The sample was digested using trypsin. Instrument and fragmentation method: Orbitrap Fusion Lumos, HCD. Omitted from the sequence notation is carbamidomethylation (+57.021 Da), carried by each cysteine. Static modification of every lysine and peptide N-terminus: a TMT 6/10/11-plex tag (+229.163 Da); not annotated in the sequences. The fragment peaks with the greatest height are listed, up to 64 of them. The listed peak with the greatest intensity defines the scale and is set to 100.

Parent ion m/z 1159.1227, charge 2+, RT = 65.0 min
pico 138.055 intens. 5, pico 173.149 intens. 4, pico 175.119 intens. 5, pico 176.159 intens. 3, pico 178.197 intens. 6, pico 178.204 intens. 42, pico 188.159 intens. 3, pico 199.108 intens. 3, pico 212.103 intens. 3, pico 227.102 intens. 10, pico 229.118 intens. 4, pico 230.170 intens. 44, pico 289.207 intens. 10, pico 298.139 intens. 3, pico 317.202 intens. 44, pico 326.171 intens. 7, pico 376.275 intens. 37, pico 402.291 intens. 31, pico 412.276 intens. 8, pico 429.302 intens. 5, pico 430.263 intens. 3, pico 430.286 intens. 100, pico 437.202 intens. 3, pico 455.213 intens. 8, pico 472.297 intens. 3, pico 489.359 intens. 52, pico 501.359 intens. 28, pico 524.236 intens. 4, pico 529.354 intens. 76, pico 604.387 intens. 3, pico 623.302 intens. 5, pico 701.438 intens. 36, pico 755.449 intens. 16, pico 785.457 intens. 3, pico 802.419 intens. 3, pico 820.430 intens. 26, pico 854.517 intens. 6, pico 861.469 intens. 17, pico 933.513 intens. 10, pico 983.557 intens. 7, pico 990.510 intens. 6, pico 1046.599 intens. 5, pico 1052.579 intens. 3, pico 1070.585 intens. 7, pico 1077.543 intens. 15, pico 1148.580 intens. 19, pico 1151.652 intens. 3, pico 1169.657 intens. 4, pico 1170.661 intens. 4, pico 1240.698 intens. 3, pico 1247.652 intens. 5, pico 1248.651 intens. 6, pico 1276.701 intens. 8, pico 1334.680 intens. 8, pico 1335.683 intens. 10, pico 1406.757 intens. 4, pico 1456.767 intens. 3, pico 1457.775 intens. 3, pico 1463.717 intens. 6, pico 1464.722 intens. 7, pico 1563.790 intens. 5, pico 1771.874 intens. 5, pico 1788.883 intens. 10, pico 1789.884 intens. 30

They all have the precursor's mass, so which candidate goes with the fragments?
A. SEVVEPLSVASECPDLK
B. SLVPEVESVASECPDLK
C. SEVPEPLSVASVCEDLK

(B)
Matched b and y fragment ions: 16 for A, 22 for B and 4 for C.

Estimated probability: 0.99
Peaks accounted for: int. PE-CO at 199.11 | int. PE at 227.10 | int. EV at 229.12 | whole tag at 230.17 | a1+ at 289.21 | b1+ at 317.20 | int. VPE at 326.17 | y1+ at 376.28 | a2+ at 402.29 | b2-H2O+ at 412.28 | b2+ at 430.29 | int. PEVE at 455.21 | y2+ at 489.36 | a3+ at 501.36 | b3+ at 529.35 | y3+ at 604.39 | y4+ at 701.44 | b5+ at 755.45 | b6+ at 854.52 | y5+ at 861.47 | b7+ at 983.56 | y6+ at 990.51 | b8-H2O+ at 1052.58 | b8+ at 1070.59 | y7+ at 1077.54 | y8+ at 1148.58 | b9-H2O+ at 1151.65 | b9+ at 1169.66 | b9+ M+1 at 1170.66 | b10+ at 1240.70 | y9+ at 1247.65 | y9+ M+1 at 1248.65 | y10+ at 1334.68 | y10+ M+1 at 1335.68 | b12+ at 1456.77 | b12+ M+1 at 1457.78 | y11+ at 1463.72 | y11+ M+1 at 1464.72 | y14-NH3+ at 1771.87 | y14+ at 1788.88